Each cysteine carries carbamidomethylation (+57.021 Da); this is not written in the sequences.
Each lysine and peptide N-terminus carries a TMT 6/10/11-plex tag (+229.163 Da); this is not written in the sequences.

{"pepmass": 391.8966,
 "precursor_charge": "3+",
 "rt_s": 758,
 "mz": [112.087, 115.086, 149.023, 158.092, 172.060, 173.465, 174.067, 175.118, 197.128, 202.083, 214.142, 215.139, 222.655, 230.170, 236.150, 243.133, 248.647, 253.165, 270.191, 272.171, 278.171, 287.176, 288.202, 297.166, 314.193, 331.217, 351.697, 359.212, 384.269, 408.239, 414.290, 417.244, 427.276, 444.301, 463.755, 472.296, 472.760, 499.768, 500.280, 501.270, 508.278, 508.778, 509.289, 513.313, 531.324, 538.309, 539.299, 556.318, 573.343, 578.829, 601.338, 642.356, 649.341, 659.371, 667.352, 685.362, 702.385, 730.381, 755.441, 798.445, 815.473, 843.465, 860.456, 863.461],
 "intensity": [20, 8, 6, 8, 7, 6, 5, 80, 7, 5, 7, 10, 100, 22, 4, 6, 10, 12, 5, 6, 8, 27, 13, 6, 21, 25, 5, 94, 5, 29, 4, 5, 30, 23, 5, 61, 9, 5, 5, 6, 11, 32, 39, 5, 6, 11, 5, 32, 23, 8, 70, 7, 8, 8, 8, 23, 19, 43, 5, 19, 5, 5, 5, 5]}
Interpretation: ELEELRR
Probability: 0.99
Calculated monoisotopic mass: 1172.6716 Da | Error: -3.1 ppm | Cleavages seen: 6 of 6 | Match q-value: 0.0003 | Neutral mass: 1172.668 Da | Order taken from the database: none
Peaks accounted for: 222.655 (y3++), 359.212 (b1), 175.118 (y1), 601.338 (b3), 472.296 (b2), 730.381 (b4), 556.318 (y4-NH3), 427.276 (y3-NH3), 408.239 (y6++), 287.176 (y4++), 331.217 (y2), 573.343 (y4), 685.362 (y5-NH3), 444.301 (y3), 230.170 (cleaved tag), 314.193 (y2-NH3), 112.087 (imm. R-NH3), 702.385 (y5), 798.445 (y6-NH3), 215.139 (int. LE-CO), 278.171 (y4-H2O++), 158.092 (y1-NH3), 214.142 (y3-NH3++), 243.133 (int. LE), 815.473 (y6), 843.465 (b5), 500.280 (b6++), 351.697 (y5++), 270.191 (int. LR)

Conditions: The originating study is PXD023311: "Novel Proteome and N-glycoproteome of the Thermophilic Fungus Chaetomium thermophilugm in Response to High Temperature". This one is from Thermochaetoides thermophila. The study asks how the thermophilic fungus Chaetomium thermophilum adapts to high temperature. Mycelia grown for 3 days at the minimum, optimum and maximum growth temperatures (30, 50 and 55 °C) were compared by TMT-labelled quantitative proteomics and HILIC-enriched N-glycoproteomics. Experimental condition: strain: CGMCC 3.17990; material: mycelium; medium: CCM medium; time: 3 days growth; temperature: 30, 50 and 55 °C mixed in one TMT set; fraction: 7. The peptides come from proteins digested with trypsin. The spectra come from Q Exactive Plus, and fragmentation was by HCD.